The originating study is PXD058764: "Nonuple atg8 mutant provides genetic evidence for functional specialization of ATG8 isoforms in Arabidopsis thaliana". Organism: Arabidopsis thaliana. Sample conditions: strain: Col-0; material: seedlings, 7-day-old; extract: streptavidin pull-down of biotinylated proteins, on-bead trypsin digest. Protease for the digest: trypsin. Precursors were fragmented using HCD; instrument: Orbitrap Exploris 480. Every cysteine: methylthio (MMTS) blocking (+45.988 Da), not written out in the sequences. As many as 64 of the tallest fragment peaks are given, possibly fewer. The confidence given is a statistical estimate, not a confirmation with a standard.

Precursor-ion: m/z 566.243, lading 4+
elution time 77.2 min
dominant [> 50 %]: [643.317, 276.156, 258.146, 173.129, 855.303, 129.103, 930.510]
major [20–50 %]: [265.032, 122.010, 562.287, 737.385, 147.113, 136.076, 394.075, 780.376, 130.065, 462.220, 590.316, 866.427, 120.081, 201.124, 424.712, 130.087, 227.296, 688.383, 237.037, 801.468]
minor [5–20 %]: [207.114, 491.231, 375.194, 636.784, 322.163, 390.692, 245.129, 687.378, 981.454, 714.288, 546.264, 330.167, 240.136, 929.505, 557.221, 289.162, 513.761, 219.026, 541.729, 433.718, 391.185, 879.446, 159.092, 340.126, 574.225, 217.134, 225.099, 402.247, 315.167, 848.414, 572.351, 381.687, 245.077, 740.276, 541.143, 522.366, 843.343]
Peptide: AYSHDWTECPFVHPGENAR (confidence 0.99)
Molecular formula: C99H136N28O30S2 | Calculated monoisotopic mass: 2260.9419 Da | Share of listed intensity explained: 26% | Bond coverage: 8 of 18 | Observed mass: 2260.943 Da
Peak annotations: 546.264 (y5); 643.317 (y6); 322.163 (y6^2+); 780.376 (y7); 390.692 (y7^2+); 879.446 (y8); 513.761 (y9^2+); 562.287 (y10^2+); 375.194 (y10^3+); 636.784 (y11^2+); 574.225 (b5); 381.687 (y7-H2O^2+); 843.343 (b7-H2O); 207.114 (a2); 340.126 (internal-SHD); 120.081 (Imm-F); 136.076 (Imm-Y); 159.092 (Imm-W)